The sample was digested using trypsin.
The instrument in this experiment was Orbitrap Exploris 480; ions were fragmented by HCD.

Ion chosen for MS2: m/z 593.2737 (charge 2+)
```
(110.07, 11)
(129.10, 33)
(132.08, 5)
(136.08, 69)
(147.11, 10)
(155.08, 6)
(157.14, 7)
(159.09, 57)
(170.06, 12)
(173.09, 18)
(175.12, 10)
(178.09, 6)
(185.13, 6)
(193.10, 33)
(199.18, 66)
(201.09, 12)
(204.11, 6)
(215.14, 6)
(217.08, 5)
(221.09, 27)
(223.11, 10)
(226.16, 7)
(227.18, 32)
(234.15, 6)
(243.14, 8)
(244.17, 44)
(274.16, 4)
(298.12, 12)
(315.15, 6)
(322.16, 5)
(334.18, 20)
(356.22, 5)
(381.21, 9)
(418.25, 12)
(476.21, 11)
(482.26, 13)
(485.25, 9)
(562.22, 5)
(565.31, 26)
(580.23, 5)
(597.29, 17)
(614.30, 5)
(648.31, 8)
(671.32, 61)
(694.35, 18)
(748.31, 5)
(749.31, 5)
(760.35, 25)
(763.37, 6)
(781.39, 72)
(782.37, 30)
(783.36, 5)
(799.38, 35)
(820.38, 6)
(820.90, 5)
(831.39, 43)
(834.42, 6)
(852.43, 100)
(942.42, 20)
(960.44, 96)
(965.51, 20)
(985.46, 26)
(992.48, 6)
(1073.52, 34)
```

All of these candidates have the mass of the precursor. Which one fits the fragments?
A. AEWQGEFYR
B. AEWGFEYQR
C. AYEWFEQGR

Answer A: AEWQGEFYR.

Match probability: 99%
Fragment annotation:
175.12 y1+ +R
485.25 y3+ +FY
614.30 y4+ +E
671.32 y5+ +G
799.38 y6+ +Q
985.46 y7+ +W
201.09 b2+ +AE
173.09 a2+
136.08 Imm-Y
159.09 Imm-W